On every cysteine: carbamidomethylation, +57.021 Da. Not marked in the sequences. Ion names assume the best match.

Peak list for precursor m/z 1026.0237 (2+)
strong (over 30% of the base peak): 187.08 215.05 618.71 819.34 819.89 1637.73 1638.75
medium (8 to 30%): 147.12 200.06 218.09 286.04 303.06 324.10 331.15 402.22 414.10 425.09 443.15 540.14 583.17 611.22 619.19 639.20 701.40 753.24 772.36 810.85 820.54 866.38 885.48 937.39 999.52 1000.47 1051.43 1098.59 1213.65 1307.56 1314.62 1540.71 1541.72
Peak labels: y1 +K 147.12 | y2 +A 218.09 | y3 +L 331.15 | y4 +A 402.22 | y7 +NNA 701.40 | y8 +A 772.36 | y9 +L 885.48 | y10 +N 999.52 | y11 +V 1098.59 | y12 +D 1213.65 | y13 +T 1314.62 | y15 +PE 1540.71 | y16 +P 1637.73 | y16(2+) 819.34 | b2 +DV 215.05 | b3 +A 286.04 | b4 +Q 414.10 | y2-H2O 200.06 | a2 187.08 | y10 iso1 1000.47 | y15 iso1 1541.72 | y16 iso1 1638.75
Sequence: DVAQPPETDVNLANNAALAK
Estimated confidence: 99%
Formula: C87H143N25O32
Calculated monoisotopic mass: 2050.0331 Da
Explained intensity: 63%
Cleavages seen: 15 of 19
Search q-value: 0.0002
Neutral mass: 2050.033 Da
Residues the ladder does not order: D1-V2, P6-E7, N14-A16

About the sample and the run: The peptides result from digestion with trypsin. Fragmentation technique: HCD. Fragment tolerance: 0.5 m/z.